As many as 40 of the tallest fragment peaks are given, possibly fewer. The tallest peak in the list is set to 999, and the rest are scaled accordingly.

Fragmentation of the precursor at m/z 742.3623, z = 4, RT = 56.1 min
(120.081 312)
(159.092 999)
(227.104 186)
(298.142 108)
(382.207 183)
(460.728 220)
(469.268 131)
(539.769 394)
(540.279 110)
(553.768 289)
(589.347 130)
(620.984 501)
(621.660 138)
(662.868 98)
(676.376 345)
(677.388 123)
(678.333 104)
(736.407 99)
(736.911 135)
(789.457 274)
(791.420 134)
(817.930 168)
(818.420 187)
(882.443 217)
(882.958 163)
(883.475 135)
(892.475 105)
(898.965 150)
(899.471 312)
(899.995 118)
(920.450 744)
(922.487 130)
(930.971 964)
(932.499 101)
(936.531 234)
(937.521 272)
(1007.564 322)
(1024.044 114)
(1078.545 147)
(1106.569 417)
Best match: KRDDYLEWPEYFM[Oxidation]AVAFLSAQRSK
Confidence: 0.99
Elemental formula: C136H200N34O39S
Calculated monoisotopic mass: 2965.4433 Da
Error: -7.8 ppm
Share of listed intensity explained: 62%
Taxon: Homo sapiens
Order not shown by the fragments: K1-Y5, Y11-F12, M13-V15, A20-K24
Labelled peaks:
  120.081 imm(F)
  159.092 imm(W)
  227.104 internal PE
  460.728 b7++
  553.768 b8++
  589.347 y5
  620.984 y16+++
  662.868 y12++
  676.376 y6
  678.333 b5
  789.457 y7
  791.420 b6
  817.930 y14++
  882.443 y15++
  920.450 b7
  930.971 y16++
  936.531 y8
  1007.564 y9

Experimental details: Species of origin: Homo sapiens. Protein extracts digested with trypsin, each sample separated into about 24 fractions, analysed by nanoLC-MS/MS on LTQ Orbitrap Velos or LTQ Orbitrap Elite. Digest: trypsin. The peptide ions were fragmented by HCD.